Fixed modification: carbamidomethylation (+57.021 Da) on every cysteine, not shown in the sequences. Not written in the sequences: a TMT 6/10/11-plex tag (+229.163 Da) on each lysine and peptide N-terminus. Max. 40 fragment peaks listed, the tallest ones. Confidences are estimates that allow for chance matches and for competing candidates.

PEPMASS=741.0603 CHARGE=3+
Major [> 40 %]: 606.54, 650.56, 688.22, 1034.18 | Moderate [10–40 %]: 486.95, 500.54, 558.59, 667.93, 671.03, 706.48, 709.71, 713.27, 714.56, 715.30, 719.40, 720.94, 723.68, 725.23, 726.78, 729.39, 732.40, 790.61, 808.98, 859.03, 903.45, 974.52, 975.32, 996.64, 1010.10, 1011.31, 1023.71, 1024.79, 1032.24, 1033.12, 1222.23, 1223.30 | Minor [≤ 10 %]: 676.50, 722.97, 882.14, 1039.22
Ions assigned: {"790.61": "y11^2", "859.03": "y12^2", "500.54": "b5^2", "606.54": "b7^2", "671.03": "b8^2", "808.98": "b10^2", "903.45": "b12^2"}
Possible identities:
1. STSHKPDEIYGMIER (99%)
PTMs: only the fixed ones
Chemical formula: C91[13C]8H159N23[15N]2O30S
Precursor mass error: -1.1 ppm
Explained intensity: 22%
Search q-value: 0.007
Source protein: N(6)-adenosine-methyltransferase catalytic subunit METTL3 (METTL3, Q86U44)
Protein's organism: Homo sapiens
Order not fixed by the main ion series: S1-S3, P6-D7, I9-Y10, G11-M12, I13-R15

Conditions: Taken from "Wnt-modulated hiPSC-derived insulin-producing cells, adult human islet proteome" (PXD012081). The specimen is from Homo sapiens. Sample details: run type: fraction series; material: hiPSC-derived pancreatic endocrine cells and adult pancreatic islets (mixed in TMT pool); extract: basic pH reversed-phase peptide fraction. Protease used: trypsin. Setup: Orbitrap Fusion, CID. Fragment tolerance: 0.5 m/z.